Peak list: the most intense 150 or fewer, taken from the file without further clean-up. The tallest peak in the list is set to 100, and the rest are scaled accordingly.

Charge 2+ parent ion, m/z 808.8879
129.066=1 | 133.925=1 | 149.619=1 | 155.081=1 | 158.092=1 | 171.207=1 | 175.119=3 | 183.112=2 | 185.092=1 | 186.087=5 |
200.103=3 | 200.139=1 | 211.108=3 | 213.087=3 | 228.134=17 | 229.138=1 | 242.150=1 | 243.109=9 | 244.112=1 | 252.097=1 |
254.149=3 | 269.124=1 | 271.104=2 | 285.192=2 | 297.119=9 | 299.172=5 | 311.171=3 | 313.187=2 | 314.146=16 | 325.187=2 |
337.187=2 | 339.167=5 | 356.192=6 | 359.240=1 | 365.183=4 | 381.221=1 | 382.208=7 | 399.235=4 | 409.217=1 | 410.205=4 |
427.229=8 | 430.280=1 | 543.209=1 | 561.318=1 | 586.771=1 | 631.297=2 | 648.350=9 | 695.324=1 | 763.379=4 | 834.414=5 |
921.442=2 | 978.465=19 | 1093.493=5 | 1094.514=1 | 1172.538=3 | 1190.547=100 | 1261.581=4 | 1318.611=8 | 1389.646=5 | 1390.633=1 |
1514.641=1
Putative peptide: LNAGAPDGSADSMAALR - almost certain, 99%
Formula: C65H109N21O25S
Monoisotopic mass: 1615.7624 Da
Intensity explained: 85%
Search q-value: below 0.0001
Organism: Nitrososphaera viennensis
Observed mass: 1615.761 Da
Stretches of unproven order: L1-N2, A15-L16
Peak annotations: 129.066 -> AG internal, 158.092 -> y1-17, 175.119 -> y1, 185.092 -> PD-28 internal, 186.087 -> NA internal, 200.103 -> AGA internal, 200.139 -> a2, 211.108 -> b2-17, 213.087 -> PD internal, 228.134 -> b2, 229.138 -> b2 M+1, 243.109 -> NAG internal, 244.112 -> NAG internal M+1, 299.172 -> b3, 314.146 -> NAGA internal, 339.167 -> b4-17, 356.192 -> b4, 359.240 -> y3, 399.235 -> a5, 409.217 -> b5-18, 410.205 -> b5-17, 427.229 -> b5, 430.280 -> y4, 561.318 -> y5, 586.771 -> y12-18^2+, 631.297 -> y13^2+, 648.350 -> y6, 695.324 -> y15^2+, 763.379 -> y7, 834.414 -> y8, 921.442 -> y9, 978.465 -> y10, 1093.493 -> y11, 1172.538 -> y12-18, 1190.547 -> y12, 1261.581 -> y13, 1318.611 -> y14, 1389.646 -> y15

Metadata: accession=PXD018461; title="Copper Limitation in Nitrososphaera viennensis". The biological material was derived from Nitrososphaera viennensis EN76. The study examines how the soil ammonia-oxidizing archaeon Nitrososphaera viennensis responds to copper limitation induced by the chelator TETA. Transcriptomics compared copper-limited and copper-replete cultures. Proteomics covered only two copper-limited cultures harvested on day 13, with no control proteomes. Experimental condition: strain: EN76; material: cells; treatment: copper limitation (TETA chelator); time: 13 days; extract: TRIzol protein extract. Digestion: trypsin. Instrument of acquisition: Q Exactive Plus. Peaks come from MaxQuant's processed lists, in which most multiply charged fragments are given as 1+.